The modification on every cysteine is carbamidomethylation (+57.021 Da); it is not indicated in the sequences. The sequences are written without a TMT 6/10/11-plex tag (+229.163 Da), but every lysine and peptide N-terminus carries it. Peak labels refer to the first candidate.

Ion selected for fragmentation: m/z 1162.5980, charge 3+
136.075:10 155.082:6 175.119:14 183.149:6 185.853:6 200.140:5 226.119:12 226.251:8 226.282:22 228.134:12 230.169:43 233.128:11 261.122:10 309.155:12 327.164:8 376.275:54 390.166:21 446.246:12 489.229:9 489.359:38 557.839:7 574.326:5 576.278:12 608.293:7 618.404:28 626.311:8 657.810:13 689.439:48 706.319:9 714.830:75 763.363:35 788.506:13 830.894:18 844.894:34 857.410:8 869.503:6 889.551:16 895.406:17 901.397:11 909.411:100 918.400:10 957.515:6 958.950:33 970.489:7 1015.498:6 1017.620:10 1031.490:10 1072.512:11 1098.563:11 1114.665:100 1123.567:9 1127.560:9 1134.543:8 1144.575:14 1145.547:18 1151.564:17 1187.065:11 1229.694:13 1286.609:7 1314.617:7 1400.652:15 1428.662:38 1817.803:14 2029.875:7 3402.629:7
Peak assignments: {"1114.67": "y9", "909.41": "b12^2+", "714.83": "b9^2+", "376.28": "y1", "689.44": "y4", "230.17": "whole tag", "489.36": "y2", "1428.66": "b9", "763.36": "b10^2+", "844.89": "b11^2+", "958.95": "b13^2+", "618.40": "y3", "390.17": "int(PYE)", "1151.56": "b7", "889.55": "y6", "1817.80": "b12", "788.51": "y5", "1229.69": "y10", "657.81": "b8^2+", "226.12": "int(PGA)", "576.28": "b7^2+", "228.13": "int(LN)", "446.25": "b2", "1072.51": "b15^2+", "233.13": "int(PY-CO)", "136.08": "imm. Y", "261.12": "int(PY)", "1017.62": "y8", "706.32": "b9-NH3^2+", "327.16": "int(PGAT)", "1134.54": "b7-NH3", "1314.62": "b8", "557.84": "y9^2+", "1015.50": "b14^2+", "155.08": "int(PG)", "200.14": "int(LN-CO)"}
Proposed sequence: TDREYQEYNPYEVLNLDPGATVAEIK
Estimated confidence: 99%
Calculated mass: 3484.7768 Da
Explained intensity: 75%
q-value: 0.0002
Protein match: Translocation protein SEC63 homolog (SEC63, Q9UGP8)
Residues: 96-121
Taxon: Homo sapiens
Precursor neutral mass: 3484.772 Da
Stretches of unproven order: T1-D2, R3-E7, G19-A20

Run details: The sample comes from Homo sapiens. The sample: strain: SaOS-2; material: osteosarcoma cells; tmt mix: MST4 overexpression and empty vector control, three replicates each. Digest: trypsin. Tandem mass spectra were obtained on Orbitrap Fusion by means of HCD fragmentation.